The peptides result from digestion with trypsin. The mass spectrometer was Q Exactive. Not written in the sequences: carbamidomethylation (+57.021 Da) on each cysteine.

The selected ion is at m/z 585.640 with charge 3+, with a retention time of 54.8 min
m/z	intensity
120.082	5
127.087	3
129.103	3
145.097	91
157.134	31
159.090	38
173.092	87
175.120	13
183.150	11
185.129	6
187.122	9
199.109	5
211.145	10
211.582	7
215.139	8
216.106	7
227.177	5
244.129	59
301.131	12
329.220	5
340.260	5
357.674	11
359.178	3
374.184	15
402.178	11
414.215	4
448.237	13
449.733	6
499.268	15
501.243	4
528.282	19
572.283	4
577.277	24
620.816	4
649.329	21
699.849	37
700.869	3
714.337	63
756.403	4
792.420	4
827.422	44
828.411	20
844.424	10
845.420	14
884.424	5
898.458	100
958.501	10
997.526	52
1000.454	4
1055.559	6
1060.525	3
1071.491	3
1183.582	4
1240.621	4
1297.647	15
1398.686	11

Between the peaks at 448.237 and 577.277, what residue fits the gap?
Difference 129.040, in line with glutamate (E) (residue mass 129.043).

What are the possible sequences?
TAAITGGWVALHECLR
Assignment confidence: firm

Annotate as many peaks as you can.
145.10 a_2; 157.13 AI-CO internal; 159.09 imm. W; 173.09 b_2; 175.12 y_1; 185.13 AI internal; 215.14 IT internal; 216.11 y_3-NH3++; 244.13 b_3; 301.13 GGW internal; 357.67 y_5++; 402.18 TGGW internal; 414.22 y_6++; 448.24 y_3; 449.73 y_7++; 499.27 y_8++; 528.28 y_14+++; 577.28 y_4; 620.82 y_10++; 649.33 y_11++; 699.85 y_12++; 714.34 y_5; 756.40 y_13++; 827.42 y_6; 898.46 y_7; 997.53 y_8; 1240.62 y_10; 1297.65 y_11; 1398.69 y_12